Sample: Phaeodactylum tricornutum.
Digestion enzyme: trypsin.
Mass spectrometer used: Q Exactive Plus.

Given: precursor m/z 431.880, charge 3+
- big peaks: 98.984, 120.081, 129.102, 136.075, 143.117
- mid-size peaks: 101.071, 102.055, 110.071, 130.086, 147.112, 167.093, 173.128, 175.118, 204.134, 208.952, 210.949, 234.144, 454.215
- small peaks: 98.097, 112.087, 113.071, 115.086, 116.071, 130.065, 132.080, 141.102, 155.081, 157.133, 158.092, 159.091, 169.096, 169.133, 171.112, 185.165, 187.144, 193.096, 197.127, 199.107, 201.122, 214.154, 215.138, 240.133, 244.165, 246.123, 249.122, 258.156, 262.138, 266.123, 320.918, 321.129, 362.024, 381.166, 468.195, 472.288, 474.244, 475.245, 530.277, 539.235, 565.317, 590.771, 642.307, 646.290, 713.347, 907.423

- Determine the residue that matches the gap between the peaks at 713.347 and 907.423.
  They sit 194.076 apart, and that matches histidine (H) with carbamidomethylation (residue mass 194.080).

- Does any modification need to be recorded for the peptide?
  Yes, the peptide is modified: carbamidomethylation on H4.

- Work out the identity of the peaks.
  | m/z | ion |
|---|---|
| 110.07 | imm. H |
| 129.10 | y1-H2O |
| 130.09 | y1-NH3 |
| 136.08 | imm. Y |
| 147.11 | y1 |
| 159.09 | imm. W |
| 173.13 | a2 |
| 199.11 | y3²⁺ |
| 201.12 | b2 |
| 234.14 | y2 |
| 454.22 | y8²⁺ |
| 468.20 | internal SWH(cam) |
| 539.24 | internal SWH(cam)A |
| 590.77 | y10²⁺ |
| 642.31 | y6 |
| 713.35 | y7 |
| 907.42 | y8 |

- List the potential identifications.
  * LSWH(cam)ASGTYSK [highly likely, 90%]

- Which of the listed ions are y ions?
  y1, y2, y3, y6, y7, y8 and y10.

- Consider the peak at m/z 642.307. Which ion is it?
  The ion at m/z 642.307 is y6, corresponding to the last 6 residues (SGTYSK), charge 1+.

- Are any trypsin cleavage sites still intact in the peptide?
  None were missed.